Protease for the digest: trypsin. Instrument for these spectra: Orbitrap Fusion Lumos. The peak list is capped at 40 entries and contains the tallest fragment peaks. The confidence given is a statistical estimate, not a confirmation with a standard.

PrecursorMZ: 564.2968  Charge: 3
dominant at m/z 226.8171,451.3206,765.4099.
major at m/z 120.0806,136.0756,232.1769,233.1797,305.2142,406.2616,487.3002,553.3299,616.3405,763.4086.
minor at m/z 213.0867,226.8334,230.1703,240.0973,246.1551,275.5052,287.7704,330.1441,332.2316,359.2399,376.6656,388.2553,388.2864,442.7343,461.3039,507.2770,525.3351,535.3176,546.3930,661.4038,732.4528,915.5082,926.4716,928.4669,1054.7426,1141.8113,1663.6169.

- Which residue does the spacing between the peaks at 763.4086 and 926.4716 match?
  The residue matching the gap of 163.0630 is tyrosine (Y), residue mass 163.0633.

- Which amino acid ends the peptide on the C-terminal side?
  Arginine (R)

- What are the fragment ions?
  120.0806 immonium F; 136.0756 immonium Y; 213.0867 int. PD; 246.1551 y2; 305.2142 intact tag; 359.2399 y3; 406.2616 b1; 487.3002 y4; 525.3351 a2; 535.3176 b2-18; 553.3299 b2; 616.3405 y5; 763.4086 y6; 765.4099 b4; 926.4716 y7; 928.4669 b5

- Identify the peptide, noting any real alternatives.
  (+304.21)-TFPDYFEQLAR
Confidence: 0.99
Not ruled out: none in contention

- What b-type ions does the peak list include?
  b1, b2, b4 and b5.